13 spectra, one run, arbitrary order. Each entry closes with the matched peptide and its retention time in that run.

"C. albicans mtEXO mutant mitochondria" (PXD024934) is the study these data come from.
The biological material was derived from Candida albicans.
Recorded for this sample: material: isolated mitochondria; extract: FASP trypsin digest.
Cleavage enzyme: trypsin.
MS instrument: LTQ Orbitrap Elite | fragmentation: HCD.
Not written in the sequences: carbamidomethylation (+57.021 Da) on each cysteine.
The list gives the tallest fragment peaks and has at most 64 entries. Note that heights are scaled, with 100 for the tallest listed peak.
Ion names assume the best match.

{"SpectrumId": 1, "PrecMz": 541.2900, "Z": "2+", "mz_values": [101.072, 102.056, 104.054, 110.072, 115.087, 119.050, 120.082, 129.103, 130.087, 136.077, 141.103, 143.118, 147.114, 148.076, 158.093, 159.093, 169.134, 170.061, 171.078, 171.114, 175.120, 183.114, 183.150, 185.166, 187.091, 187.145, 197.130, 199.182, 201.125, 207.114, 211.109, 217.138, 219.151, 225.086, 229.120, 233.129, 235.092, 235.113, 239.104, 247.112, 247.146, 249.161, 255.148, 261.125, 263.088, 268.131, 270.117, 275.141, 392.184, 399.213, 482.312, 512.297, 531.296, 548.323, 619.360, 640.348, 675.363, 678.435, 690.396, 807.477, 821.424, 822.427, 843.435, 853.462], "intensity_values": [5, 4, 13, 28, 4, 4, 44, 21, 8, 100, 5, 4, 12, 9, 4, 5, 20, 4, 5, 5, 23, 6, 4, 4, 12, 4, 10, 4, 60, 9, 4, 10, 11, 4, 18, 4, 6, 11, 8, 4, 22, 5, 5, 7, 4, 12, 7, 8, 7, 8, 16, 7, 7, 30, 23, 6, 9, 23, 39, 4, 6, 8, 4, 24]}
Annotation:
- 136.077: Y immonium
- 201.125: a(2)
- 690.396: y(6)
- 548.323: y(4)
- 853.462: y(7)
- 175.120: y(1)
- 619.360: y(5)
- 229.120: b(2)
- 531.296: y(4)-NH3
- 261.125: int(PY)
- 392.184: b(3)
- 211.109: b(2)-H2O
- 158.093: y(1)-NH3
- 233.129: int(PY-CO)
Top hit: DLYAAPYLR
Chance of being right: 0.99
Competing matches: none close
Retention time: 83.8 min

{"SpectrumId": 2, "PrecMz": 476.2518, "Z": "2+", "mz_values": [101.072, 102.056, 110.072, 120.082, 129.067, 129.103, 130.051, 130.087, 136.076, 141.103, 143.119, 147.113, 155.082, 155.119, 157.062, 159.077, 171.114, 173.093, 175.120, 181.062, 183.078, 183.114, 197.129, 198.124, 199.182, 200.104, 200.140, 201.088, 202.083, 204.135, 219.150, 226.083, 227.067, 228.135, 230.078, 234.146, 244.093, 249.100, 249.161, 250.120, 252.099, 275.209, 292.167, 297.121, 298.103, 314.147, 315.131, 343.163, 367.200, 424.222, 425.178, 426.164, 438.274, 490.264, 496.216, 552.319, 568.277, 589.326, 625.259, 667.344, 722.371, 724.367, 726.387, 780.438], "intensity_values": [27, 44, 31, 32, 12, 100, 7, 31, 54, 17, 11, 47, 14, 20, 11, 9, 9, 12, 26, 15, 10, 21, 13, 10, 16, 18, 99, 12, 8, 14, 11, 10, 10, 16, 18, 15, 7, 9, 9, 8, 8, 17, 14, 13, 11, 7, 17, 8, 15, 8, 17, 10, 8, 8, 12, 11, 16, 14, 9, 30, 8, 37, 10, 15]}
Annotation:
- 129.103: y(1)-H2O
- 200.140: a(2)
- 136.076: Y immonium
- 147.113: y(1)
- 724.367: y(7)
- 130.087: y(1)-NH3
- 667.344: y(6)
- 228.135: b(2)
- 568.277: y(5)
- 367.200: y(3)
- 204.135: y(2)
Top hit: NIGVSNYGK
Chance of being right: 0.99
Competing matches: none close
Retention time: 32.4 min

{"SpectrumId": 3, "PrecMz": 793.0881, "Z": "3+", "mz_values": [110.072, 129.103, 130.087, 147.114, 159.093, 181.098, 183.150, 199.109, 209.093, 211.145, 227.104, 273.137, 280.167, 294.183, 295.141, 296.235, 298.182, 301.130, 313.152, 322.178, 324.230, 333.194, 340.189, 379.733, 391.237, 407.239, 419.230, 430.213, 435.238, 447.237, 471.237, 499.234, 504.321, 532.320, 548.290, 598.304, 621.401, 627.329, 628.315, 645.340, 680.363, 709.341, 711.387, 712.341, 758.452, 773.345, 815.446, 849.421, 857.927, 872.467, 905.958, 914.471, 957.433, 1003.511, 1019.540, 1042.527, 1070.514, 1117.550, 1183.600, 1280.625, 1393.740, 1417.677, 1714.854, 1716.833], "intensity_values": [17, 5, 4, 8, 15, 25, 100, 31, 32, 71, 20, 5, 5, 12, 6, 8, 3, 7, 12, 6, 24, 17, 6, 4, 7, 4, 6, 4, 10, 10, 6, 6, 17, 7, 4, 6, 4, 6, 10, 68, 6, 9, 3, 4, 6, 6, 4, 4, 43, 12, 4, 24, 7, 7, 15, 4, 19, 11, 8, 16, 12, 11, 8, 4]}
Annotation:
- 183.150: int(PI-CO)
- 211.145: int(PI)
- 645.340: y(5)
- 857.927: y(15)²⁺
- 209.093: b(2)-H2O
- 199.109: a(2)
- 324.230: int(IPI)
- 914.471: y(16)²⁺
- 227.104: b(2)
- 333.194: y(2)
- 110.072: H immonium
- 1280.625: y(11)
- 1019.540: y(18)²⁺
- 159.093: W immonium
- 313.152: int(PTN)
- 872.467: y(8)
- 1117.550: y(10)
- 1417.677: y(12)
- 628.315: y(5)-NH3
- 447.237: y(3)
- 435.238: int(PTVH)
- 709.341: y(12)²⁺
- 1714.854: y(15)
- 147.114: y(1)
- 532.320: b(5)-H2O
- 301.130: int(HY)
- 1003.511: y(9)
- 419.230: b(4)-H2O
- 499.234: int(PTNW)
- 322.178: b(3)-H2O
- 340.189: b(3)
- 598.304: int(PTVHY)
- 627.329: y(5)-H2O
- 295.141: int(PTN-H2O)
- 129.103: y(1)-H2O
- 273.137: int(HY-CO)
- 905.958: y(16)-NH3²⁺
- 815.446: y(7)
- 548.290: y(4)
- 130.087: y(1)-NH3
- 621.401: int(PILPTV)
- 849.421: y(15)-NH3²⁺
- 430.213: y(3)-NH3
- 712.341: int(PTVHYN)
Top hit: EPIPILPTVHYNMGGIPTNWK
Chance of being right: 0.99
Competing matches: none close
Retention time: 131.4 min

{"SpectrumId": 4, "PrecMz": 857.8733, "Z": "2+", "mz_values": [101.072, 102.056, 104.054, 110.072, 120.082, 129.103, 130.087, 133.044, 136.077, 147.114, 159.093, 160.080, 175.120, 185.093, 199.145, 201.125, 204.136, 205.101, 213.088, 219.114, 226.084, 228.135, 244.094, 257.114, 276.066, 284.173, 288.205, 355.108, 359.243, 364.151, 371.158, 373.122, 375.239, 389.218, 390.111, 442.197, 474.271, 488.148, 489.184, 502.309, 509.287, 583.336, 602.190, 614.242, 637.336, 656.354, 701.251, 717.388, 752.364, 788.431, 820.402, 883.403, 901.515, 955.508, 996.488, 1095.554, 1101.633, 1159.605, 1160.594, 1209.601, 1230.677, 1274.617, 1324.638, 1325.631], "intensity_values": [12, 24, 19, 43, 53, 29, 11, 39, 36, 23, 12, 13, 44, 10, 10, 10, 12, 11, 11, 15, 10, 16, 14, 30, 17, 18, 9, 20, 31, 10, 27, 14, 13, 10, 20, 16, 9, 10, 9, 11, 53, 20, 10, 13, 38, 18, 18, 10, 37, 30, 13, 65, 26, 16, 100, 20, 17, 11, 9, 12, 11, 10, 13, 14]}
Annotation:
- 996.488: y(8)
- 883.403: y(7)
- 175.120: y(1)
- 133.044: C(cam) immonium
- 637.336: y(5)
- 752.364: y(6)
- 136.077: Y immonium
- 359.243: y(3)
- 102.056: a(1)
- 1095.554: y(9)
- 390.111: int(CDN)
- 104.054: M immonium
- 276.066: int(CD)
- 373.122: b(3)-H2O
- 1325.631: y(11) M+1
- 1324.638: y(11)
- 1209.601: y(10)
- 213.088: b(2)-H2O
- 602.190: b(5)-H2O
- 488.148: b(4)-H2O
- 474.271: y(4)
- 288.205: y(2)
Top hit: ETCDNVLMDYDALR
Chance of being right: 0.90
Competing matches: none close
Apparently also in the isolation window: LNEQESLIALNDSLR, charge 2, m/z 857.96; its peaks: b(2) 228.135, y(3) 375.239, y(7) 788.431, y(8) 901.515, y(10) 1101.633, y(11) 1230.677
Retention time: 105.7 min

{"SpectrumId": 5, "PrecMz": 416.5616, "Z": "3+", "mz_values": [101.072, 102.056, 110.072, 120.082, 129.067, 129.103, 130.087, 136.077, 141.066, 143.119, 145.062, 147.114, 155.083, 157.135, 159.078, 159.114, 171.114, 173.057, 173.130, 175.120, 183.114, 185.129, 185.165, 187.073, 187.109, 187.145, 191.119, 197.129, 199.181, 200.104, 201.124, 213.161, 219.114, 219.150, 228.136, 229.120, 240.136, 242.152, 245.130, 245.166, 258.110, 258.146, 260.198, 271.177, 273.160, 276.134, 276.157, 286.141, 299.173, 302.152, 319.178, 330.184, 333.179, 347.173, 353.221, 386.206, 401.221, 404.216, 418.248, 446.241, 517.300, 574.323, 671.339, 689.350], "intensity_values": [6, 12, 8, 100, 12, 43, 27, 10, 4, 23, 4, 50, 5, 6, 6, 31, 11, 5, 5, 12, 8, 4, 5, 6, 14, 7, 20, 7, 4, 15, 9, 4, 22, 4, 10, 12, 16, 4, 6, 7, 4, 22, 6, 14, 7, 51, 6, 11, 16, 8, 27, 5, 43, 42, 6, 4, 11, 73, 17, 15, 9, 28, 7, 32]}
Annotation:
- 120.082: F immonium
- 404.216: y(4)
- 276.134: b(3)
- 147.114: y(1)
- 129.103: y(1)-H2O
- 333.179: y(3)
- 347.173: b(4)
- 689.350: y(7)
- 574.323: y(6)
- 130.087: y(1)-NH3
- 319.178: a(4)
- 143.119: int(AV-CO)
- 219.114: b(2)
- 258.146: y(2)-H2O
- 191.119: a(2)
- 418.248: a(5)
- 299.173: int(AGAV)
- 446.241: b(5)
- 200.104: int(AGA)
- 102.056: E immonium
- 129.067: int(AG)
- 229.120: int(LD)
- 286.141: int(LDG)
- 171.114: int(AV)
- 228.136: int(GAV)
- 201.124: int(LD-CO)
- 517.300: y(5)
- 671.339: y(7)-H2O
- 101.072: int(AG-CO)
- 187.073: int(GE)
- 157.135: int(LA-CO)
- 159.078: int(GE-CO)
- 276.157: y(2)
- 173.057: int(DG)
- 185.165: int(VL-CO)
- 213.161: int(VL)
- 242.152: int(GLA)
- 258.110: int(AGE)
- 145.062: int(DG-CO)
- 185.129: int(LA)
- 386.206: y(4)-H2O
Top hit: FAGAVLDGLAGEK
Chance of being right: 0.99
Competing matches: none close
Retention time: 89.1 min

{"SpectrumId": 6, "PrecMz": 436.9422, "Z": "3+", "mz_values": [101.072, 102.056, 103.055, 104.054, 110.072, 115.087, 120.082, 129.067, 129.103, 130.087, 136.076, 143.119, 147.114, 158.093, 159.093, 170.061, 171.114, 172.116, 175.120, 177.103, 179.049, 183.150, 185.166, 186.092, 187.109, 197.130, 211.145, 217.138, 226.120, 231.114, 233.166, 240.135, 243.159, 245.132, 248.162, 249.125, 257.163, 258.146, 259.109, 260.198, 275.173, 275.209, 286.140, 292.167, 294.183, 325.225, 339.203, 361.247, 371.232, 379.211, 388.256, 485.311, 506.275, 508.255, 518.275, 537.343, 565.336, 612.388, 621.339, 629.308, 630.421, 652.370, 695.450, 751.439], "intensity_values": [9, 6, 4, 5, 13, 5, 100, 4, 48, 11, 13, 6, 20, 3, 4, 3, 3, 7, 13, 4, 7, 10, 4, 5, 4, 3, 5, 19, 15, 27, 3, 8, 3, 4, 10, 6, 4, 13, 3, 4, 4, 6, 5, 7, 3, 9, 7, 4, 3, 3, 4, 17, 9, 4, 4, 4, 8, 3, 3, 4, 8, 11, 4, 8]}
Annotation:
- 120.082: F immonium
- 129.103: y(1)-H2O
- 147.114: y(1)
- 217.138: a(2)
- 485.311: y(4)
- 258.146: y(2)-NH3
- 130.087: y(1)-NH3
- 101.072: Q immonium
- 339.203: int(PQI)
- 275.173: y(2)
- 245.132: b(2)
- 257.163: y(2)-H2O
- 388.256: y(3)
- 695.450: y(6)
- 371.232: y(3)-NH3
- 243.159: y(4)²⁺
Top hit: FPQIKPIPLQK
Chance of being right: 0.99
Competing matches: none close
Retention time: 75.2 min

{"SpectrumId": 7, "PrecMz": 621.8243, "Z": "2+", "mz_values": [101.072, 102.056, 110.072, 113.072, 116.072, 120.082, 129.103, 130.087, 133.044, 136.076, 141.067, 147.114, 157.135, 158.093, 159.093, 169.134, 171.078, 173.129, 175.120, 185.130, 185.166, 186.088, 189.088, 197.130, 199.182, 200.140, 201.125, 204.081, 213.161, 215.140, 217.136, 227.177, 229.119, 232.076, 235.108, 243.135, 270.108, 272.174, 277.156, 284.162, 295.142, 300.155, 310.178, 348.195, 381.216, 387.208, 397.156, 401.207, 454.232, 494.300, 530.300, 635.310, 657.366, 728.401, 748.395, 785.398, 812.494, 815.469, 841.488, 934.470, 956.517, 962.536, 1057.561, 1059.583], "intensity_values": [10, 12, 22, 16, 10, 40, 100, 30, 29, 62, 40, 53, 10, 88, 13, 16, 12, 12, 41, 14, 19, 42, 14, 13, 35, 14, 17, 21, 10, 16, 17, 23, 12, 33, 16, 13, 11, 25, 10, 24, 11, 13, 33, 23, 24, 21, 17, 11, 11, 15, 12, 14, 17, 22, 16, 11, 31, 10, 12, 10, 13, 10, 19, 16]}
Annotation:
- 129.103: y(1)-H2O
- 158.093: a(2)
- 136.076: Y immonium
- 147.114: y(1)
- 186.088: b(2)
- 310.178: y(2)
- 130.087: y(1)-NH3
- 381.216: y(3)
- 348.195: int(LAY)
- 728.401: y(6)
- 1057.561: y(9)
- 657.366: y(5)
- 494.300: y(4)
- 300.155: int(DLA)
- 956.517: y(8)
- 841.488: y(7)
- 270.108: b(3)-NH3
- 401.207: int(ATDL)
Top hit: NATDLAYLAYK
Chance of being right: 0.99
Competing matches: none close
Retention time: 81.0 min

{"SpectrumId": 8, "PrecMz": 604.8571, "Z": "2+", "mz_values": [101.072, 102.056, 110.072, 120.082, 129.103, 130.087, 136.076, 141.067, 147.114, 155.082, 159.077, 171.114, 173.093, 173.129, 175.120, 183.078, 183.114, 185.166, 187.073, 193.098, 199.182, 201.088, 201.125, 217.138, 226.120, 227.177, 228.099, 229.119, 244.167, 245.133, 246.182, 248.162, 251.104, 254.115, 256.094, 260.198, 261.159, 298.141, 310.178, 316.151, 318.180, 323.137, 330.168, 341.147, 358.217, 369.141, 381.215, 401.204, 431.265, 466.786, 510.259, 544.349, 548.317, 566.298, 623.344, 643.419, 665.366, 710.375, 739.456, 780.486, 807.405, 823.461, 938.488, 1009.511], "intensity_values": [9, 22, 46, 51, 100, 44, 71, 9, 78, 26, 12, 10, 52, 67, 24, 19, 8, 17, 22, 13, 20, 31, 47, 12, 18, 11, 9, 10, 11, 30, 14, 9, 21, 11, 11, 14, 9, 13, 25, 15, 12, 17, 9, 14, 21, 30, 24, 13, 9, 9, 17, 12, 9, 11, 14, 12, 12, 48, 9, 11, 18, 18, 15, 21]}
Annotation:
- 129.103: y(1)-H2O
- 147.114: y(1)
- 173.129: a(2)
- 201.125: b(2)
- 110.072: H immonium
- 130.087: y(1)-NH3
- 316.151: b(3)
- 298.141: b(3)-H2O
- 318.180: y(3)
- 544.349: y(5)
- 643.419: y(6)
- 665.366: b(6)
- 566.298: b(5)
- 780.486: y(7)
- 261.159: y(2)
- 431.265: y(4)
- 548.317: y(10)²⁺
- 183.114: b(2)-H2O
Top hit: LSDIHVLLGNK
Chance of being right: 0.99
Competing matches: none close
Retention time: 69.2 min

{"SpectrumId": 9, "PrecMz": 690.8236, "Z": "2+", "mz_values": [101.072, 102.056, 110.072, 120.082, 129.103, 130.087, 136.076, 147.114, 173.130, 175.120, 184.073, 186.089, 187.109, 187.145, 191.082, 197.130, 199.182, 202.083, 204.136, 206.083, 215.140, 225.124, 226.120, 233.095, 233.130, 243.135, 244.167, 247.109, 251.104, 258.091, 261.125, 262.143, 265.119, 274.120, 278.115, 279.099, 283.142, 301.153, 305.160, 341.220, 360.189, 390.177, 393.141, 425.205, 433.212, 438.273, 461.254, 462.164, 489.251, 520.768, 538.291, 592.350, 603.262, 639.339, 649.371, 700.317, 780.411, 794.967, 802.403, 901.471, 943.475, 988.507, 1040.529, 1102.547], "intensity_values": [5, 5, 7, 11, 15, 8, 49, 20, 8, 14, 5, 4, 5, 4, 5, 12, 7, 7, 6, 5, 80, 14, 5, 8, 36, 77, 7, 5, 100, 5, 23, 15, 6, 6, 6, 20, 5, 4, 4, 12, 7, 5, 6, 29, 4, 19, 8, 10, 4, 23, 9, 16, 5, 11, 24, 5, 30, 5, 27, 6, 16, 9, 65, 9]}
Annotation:
- 251.104: a(2)
- 136.076: Y immonium
- 425.205: y(3)
- 802.403: y(6)
- 147.114: y(1)
- 279.099: b(2)
- 262.143: y(2)
- 129.103: y(1)-H2O
- 639.339: y(5)
- 462.164: b(4)-H2O
- 538.291: y(4)
- 1102.547: y(9)
- 988.507: y(8)
- 130.087: y(1)-NH3
- 393.141: b(3)
- 901.471: y(7)
- 283.142: int(NSV-H2O)
- 301.153: int(NSV)
Top hit: DYNSVYTIYDK
Chance of being right: 0.99
Competing matches: none close
Apparently also in the isolation window: ELVPYMGPGPPPK, charge 2, m/z 691.37; its peaks: b(2) 243.135, y(2) 244.167, y(3) 341.220, y(4) 438.273, y(6) 592.350, y(7) 649.371, y(8) 780.411, y(9) 943.475, y(10) 1040.529
Retention time: 78.6 min

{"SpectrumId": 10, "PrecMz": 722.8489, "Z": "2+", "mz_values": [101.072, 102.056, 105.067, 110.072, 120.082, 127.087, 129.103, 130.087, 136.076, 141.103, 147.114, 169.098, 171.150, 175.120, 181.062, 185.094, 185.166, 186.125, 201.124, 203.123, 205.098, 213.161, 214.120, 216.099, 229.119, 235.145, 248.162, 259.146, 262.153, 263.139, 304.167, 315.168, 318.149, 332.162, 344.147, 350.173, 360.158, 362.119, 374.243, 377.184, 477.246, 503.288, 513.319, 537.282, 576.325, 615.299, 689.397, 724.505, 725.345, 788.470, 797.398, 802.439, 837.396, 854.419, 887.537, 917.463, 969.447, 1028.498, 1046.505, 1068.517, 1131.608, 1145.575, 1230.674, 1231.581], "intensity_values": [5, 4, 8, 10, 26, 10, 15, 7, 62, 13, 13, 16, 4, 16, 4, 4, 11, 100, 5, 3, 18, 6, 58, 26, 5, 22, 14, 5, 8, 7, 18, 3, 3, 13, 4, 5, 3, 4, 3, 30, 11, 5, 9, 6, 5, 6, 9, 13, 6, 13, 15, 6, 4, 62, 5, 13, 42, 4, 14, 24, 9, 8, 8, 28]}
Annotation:
- 186.125: a(2)
- 854.419: y(8)
- 136.076: Y immonium
- 214.120: b(2)
- 969.447: y(9)
- 377.184: b(3)
- 1231.581: y(11)
- 120.082: F immonium
- 216.099: int(GGT)
- 1068.517: y(10)
- 235.145: int(VY-CO)
- 175.120: y(1)
- 797.398: y(7)
- 263.139: int(VY)
- 537.282: y(5)
- 837.396: y(8)-NH3
- 360.158: b(3)-NH3
- 318.149: int(GPY)
Top hit: NVYVDGPYGGTFR
Chance of being right: 0.99
Competing matches: none close
Retention time: 75.2 min

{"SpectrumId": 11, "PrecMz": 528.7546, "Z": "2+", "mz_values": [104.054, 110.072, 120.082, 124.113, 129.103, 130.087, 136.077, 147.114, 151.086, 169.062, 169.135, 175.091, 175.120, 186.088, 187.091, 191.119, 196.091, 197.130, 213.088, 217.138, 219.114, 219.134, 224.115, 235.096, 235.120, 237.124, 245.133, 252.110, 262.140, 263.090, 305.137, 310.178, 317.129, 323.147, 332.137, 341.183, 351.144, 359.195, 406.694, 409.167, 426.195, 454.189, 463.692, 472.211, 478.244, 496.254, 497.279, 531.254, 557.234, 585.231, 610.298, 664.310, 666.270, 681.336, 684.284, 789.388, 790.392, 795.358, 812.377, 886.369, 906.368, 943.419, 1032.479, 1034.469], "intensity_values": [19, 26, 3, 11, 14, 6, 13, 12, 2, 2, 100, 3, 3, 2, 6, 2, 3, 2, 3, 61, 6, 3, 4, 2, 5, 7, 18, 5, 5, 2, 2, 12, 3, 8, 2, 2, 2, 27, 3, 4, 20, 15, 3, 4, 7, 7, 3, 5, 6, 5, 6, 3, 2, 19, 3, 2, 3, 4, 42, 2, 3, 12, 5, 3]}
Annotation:
- 217.138: a(2)
- 812.377: y(7)
- 359.195: y(3)
- 110.072: H immonium
- 681.336: y(6)
- 104.054: M immonium
- 245.133: b(2)
- 454.189: int(MANH)
- 129.103: y(1)-H2O
- 943.419: y(8)
- 147.114: y(1)
- 323.147: int(ANH)
- 496.254: y(4)
- 478.244: y(4)-H2O
- 610.298: y(5)
- 130.087: y(1)-NH3
- 262.140: y(2)
- 235.120: int(HP)
- 252.110: int(NH)
- 224.115: int(NH-CO)
- 472.211: y(8)²⁺
- 406.694: y(7)²⁺
- 213.088: int(PD)
- 664.310: y(6)-NH3
- 317.129: int(MAN)
- 186.088: int(AN)
- 263.090: int(MM)
- 341.183: y(3)-H2O
- 235.096: int(MM-CO)
Top hit: LMMANHPDK
Chance of being right: 0.99
Competing matches: none close
Retention time: 24.2 min

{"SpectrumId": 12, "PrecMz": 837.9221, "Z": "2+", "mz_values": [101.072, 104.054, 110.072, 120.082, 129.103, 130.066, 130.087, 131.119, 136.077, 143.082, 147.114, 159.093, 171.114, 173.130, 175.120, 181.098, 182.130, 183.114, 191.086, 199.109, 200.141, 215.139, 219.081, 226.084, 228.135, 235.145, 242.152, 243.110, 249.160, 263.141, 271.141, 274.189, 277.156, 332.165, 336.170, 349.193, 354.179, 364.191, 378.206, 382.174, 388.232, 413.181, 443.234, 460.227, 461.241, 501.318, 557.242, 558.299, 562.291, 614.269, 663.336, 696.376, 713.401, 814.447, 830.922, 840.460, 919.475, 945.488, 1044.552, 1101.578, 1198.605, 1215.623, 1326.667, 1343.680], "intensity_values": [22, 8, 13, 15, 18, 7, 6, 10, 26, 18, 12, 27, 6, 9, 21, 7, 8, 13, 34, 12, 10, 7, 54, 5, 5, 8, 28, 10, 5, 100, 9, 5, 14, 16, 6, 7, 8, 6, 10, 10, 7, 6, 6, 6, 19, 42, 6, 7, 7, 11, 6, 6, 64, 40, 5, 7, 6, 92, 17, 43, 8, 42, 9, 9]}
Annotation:
- 945.488: y(8)
- 713.401: y(6)
- 219.081: b(2)
- 1101.578: y(10)
- 1215.623: y(11)
- 501.318: y(4)
- 814.447: y(7)
- 191.086: a(2)
- 242.152: int(LQ)
- 101.072: Q immonium
- 175.120: y(1)
- 1044.552: y(9)
- 332.165: b(3)
- 199.109: int(TP)
- 614.269: b(6)-NH3
- 243.110: int(QN)
- 200.141: int(LN-CO)
- 1326.667: y(12)-NH3
- 271.141: int(NGV)
- 1343.680: y(12)
- 104.054: M immonium
- 1198.605: y(11)-NH3
- 181.098: int(TP-H2O)
- 388.232: y(3)
- 460.227: b(4)
- 663.336: y(12)-H2O²⁺
- 171.114: int(TP-CO)
- 696.376: y(6)-NH3
- 557.242: b(5)-NH3
- 228.135: int(LN)
- 274.189: y(2)
Top hit: SMLQNGVMTPDLNVR
Chance of being right: 0.99
Competing matches: none close
Retention time: 96.3 min

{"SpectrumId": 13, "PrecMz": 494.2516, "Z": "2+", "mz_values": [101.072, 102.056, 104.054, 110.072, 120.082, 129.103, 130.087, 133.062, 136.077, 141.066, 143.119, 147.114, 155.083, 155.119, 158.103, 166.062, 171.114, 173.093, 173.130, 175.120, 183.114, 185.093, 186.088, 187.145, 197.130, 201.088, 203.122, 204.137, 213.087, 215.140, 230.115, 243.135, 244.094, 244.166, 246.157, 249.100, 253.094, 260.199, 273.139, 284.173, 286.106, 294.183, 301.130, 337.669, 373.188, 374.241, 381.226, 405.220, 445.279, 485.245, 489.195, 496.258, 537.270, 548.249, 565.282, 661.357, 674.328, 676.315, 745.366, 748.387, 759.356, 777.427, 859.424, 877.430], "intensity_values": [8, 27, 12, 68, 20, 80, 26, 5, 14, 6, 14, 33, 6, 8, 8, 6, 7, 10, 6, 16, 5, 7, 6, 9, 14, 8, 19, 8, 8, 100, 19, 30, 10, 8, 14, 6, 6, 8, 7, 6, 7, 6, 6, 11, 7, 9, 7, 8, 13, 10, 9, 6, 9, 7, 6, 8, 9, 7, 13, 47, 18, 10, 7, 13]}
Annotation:
- 215.140: a(2)
- 129.103: y(1)-H2O
- 110.072: H immonium
- 147.114: y(1)
- 243.135: b(2)
- 102.056: a(1)
- 130.087: y(1)-NH3
- 120.082: F immonium
- 745.366: y(6)
- 337.669: y(5)²⁺
- 244.094: int(DQ)
- 485.245: p-H2O²⁺
- 537.270: y(4)
- 674.328: y(5)
- 101.072: Q immonium
- 548.249: b(5)-H2O
- 676.315: b(6)-H2O
- 373.188: y(6)²⁺
- 294.183: y(2)
- 253.094: int(HD)
Top hit: ELAHDQFK
Chance of being right: 0.99
Competing matches: none close
Retention time: 25.3 min